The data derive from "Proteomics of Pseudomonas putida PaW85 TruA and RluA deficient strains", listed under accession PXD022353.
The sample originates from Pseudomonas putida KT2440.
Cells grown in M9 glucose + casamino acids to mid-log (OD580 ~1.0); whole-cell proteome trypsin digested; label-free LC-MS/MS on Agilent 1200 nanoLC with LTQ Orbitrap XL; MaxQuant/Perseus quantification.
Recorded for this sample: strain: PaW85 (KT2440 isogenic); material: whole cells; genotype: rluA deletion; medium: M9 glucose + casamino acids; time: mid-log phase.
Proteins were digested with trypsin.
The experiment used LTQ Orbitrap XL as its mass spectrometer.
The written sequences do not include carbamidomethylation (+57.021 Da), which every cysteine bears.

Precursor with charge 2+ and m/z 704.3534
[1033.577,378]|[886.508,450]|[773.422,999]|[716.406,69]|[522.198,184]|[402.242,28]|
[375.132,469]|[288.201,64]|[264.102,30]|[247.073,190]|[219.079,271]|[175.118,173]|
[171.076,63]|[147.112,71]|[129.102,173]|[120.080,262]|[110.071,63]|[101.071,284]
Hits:
  DMQFLGSQVQVR | 0.99
Chemical formula: C60H98N18O19S | Theoretical neutral mass: 1406.6976 Da | Precursor error: -3.8 ppm | Explained intensity: 89% | Bonds covered: 7 of 11 | Protein match: Elongation factor 4 (lepA, Q88MY7)
Fragment ions: 101.071 [immonium Q], 120.080 [immonium F], 175.118 [y1], 219.079 [a2], 247.073 [b2], 375.132 [b3], 402.242 [y3], 522.198 [b4], 716.406 [y6], 773.422 [y7], 886.508 [y8], 1033.577 [y9]